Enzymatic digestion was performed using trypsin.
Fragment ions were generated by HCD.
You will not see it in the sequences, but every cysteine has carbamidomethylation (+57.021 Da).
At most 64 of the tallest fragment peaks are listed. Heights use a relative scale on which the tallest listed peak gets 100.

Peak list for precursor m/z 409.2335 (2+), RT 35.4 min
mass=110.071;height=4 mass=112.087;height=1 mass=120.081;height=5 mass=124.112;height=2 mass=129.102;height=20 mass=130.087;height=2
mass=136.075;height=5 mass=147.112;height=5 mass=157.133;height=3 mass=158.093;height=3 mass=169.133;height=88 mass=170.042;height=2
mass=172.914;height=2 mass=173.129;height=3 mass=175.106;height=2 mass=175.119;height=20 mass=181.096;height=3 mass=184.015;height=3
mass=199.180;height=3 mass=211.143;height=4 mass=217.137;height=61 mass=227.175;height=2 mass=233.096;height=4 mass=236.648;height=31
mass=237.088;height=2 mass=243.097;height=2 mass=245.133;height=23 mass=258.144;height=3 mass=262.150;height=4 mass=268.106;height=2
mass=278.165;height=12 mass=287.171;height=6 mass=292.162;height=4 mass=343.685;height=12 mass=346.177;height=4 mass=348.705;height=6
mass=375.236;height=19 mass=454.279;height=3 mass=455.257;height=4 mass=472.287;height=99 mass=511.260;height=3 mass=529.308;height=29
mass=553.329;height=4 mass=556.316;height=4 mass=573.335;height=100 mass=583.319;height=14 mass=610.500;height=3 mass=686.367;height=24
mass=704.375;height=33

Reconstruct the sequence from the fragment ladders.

The neutral mass calculated from the precursor m/z 409.2335 and charge 2+ is 816.452 Da.

y fragments, read from the C-terminus, starting with one water and one proton (19.018):
y1 175.119: +156.101 = R
y2 262.150: +87.031 = S
y3 375.236: +113.086 = L/I
y4 472.287: +97.051 = P
y5 573.335: +101.048 = T
y6 704.375: +131.040 = M
The whole peptide (MH+) lies 113.08 above the last y ion, matching L/I

From the N-terminus, the b series, with one proton (1.007) as its origin:
b2 245.133: +244.126 = a gap (could be F + P, or L/I + M, in either order)
b3 346.177: +101.044 = T
b5 556.316: +210.139 = a gap (could be L/I + P, in either order)
Whole peptide (MH+, less water) minus the last b ion: 243.13 = a gap (could be D + K, or R + S, in either order)

Record: peptide LMTPLSR, matched; mass 816.453 Da, calculated. Telling L from I takes more than these masses.

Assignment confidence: 99%
Assignments:
y1: 175.119
y2: 262.150
y3: 375.236
y4: 472.287
y4++: 236.648
y5: 573.335
y5++: 287.171
y6: 704.375
b2: 245.133
b3: 346.177
b5: 556.316
y1-NH3: 158.093
y4-H2O: 454.279
y4-NH3: 455.257
y5-H2O++: 278.165
y6-H2O: 686.367
y6-H2O++: 343.685
a2: 217.137
internal-PL: 211.143
internal-MT: 233.096
imm. R-NH3: 112.087